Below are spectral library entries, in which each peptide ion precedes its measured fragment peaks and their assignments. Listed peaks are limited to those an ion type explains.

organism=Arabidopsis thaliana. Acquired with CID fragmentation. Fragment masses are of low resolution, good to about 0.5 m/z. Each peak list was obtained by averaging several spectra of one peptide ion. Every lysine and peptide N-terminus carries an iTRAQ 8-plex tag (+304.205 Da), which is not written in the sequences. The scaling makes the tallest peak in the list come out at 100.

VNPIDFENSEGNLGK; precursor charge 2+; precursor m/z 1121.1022
518.3 [41] <b2>
843.5 [100] <b5>
844.5 [30] <b5 M+1>
1105.6 [5] <y8-NH3>
1233.6 [16] <b8>
1251.7 [10] <y9>
1381.7 [11] <y10-NH3>
1513.7 [20] <y11>
1514.8 [11] <y11 M+1>
1723.9 [42] <y13>
1733.8 [14] <b13>
1791.0 [11] <b14>
1792.0 [5] <b14 M+1>
1821.0 [10] <y14-NH3>
Posterior probability: 99%

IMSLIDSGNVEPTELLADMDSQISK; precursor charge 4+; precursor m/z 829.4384
418.3 [6] <b1>
451.3 [10] <y1>
538.3 [12] <y2>
549.2 [6] <b2>
618.2 [9] <b9^2+ or b3-H2O>
667.7 [62] <b10^2+>
749.5 [8] <b4>
862.5 [12] <b5>
926.4 [17] <y14^2+>
977.6 [6] <b6>
991.2 [100] <y15^2+>
1040.7 [17] <y16^2+>
1097.8 [15] <y17^2+>
1126.3 [11] <y18^2+>
1227.3 [16] <y20^2+>
1235.6 [3] <b9>
1334.8 [3] <b10>
Posterior probability: 99%

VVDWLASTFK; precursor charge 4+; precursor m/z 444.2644
299.8 [2] <y2^2+>
393.9 [4] <y4^2+>
402.8 [3] <b4^2+>
420.4 [4] <y5-H2O^2+>
429.2 [100] <y5^2+>
459.2 [4] <b5^2+>
495.0 [8] <b6^2+>
618.4 [4] <b3>
Posterior probability: 99%